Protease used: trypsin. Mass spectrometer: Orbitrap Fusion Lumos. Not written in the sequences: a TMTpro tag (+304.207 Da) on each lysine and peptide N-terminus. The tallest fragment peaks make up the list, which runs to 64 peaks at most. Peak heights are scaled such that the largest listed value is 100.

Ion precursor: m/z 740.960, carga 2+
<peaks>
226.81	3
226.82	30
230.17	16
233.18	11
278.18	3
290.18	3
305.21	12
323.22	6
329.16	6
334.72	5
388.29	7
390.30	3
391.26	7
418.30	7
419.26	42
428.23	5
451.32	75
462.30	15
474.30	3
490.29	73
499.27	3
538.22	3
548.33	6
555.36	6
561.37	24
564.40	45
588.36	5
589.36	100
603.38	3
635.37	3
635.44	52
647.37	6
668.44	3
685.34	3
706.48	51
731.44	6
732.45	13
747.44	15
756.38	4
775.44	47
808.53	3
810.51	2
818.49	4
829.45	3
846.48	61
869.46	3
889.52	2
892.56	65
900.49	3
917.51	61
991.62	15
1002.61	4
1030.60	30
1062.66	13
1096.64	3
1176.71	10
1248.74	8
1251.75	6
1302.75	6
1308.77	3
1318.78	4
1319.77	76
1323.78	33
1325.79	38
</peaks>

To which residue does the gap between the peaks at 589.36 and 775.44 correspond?
Spacing 186.08 -> tryptophan (W), residue mass 186.08.

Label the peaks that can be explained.
tag ion 305.21
WAA internal 329.16
a(1) 391.26
b(1) 419.26
AVWA internal 428.23
y(1) 451.32
a(2) 462.30
b(2) 490.29
a(3) 561.37
y(2) 564.40
b(3) 589.36
y(3) 635.44
y(4) 706.48
prec-17^2 732.45
a(4) 747.44
b(4) 775.44
a(5) 818.49
b(5)-17 829.45
b(5) 846.48
a(6) 889.52
y(5) 892.56
b(6)-17 900.49
b(6) 917.51
y(6) 991.62
a(7) 1002.61
b(7) 1030.60
y(7) 1062.66

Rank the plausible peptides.
* NAVWAAIK (0.99)

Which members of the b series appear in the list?
b1, b2, b3, b4, b5, b6 and b7.

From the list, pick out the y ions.
y1, y2, y3, y4, y5, y6 and y7.

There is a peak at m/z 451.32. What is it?
m/z 451.32 corresponds to y(1), i.e. the last residue (K), charge 1+.